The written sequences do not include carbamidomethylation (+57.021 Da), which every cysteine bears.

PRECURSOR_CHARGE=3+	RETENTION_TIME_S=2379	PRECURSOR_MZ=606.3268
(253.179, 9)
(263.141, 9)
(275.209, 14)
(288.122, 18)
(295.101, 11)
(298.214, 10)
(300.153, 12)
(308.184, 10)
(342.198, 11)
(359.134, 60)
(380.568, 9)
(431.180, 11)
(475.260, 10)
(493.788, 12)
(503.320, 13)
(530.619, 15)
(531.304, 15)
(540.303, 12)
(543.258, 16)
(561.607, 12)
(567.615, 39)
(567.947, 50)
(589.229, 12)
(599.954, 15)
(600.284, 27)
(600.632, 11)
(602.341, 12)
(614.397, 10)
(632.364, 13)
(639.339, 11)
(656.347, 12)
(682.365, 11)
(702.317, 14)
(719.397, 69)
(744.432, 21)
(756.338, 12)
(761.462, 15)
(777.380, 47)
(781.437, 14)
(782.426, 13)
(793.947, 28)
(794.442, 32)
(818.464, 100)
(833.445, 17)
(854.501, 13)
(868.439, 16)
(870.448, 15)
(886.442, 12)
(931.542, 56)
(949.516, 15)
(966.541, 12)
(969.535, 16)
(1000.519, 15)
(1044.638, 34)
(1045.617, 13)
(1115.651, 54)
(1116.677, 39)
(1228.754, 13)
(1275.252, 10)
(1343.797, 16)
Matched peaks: 275.21 y(2); 503.32 y(4); 632.36 y(5); 719.40 y(6); 818.46 y(7); 931.54 y(8); 1044.64 y(9); 1228.75 y(11); 1343.80 y(12); 793.95 y(14)²⁺; 288.12 b(3); 589.23 b(5); 702.32 b(6); 886.44 b(8); 298.21 IAL internal; 359.13 GWD internal; 431.18 VSED internal; 794.44 y(14)²⁺ iso1
Sequence: TEGWDIALIVSEDIKK
Certainty: 99%
Monoisotopic mass: 1815.9618 Da
Error: -1.8 ppm
Bonds covered: 12 of 15
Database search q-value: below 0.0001
Precursor neutral mass: 1815.959 Da
Residues whose order the peaks leave open: T1-E2, D13-I14

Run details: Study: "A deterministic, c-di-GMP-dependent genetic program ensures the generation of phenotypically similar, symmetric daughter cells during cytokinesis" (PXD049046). Species: Myxococcus xanthus. The sample: material: cells; treatment: biotin 100 µM and cephalexin 35 µg/ml; time: 4 h; medium: 1% CTT liquid medium; extract: streptavidin enrichment of biotinylated proteins, on-bead tryptic digest. Proteolytic enzyme: trypsin. Run on Orbitrap Exploris 480, fragmented with HCD.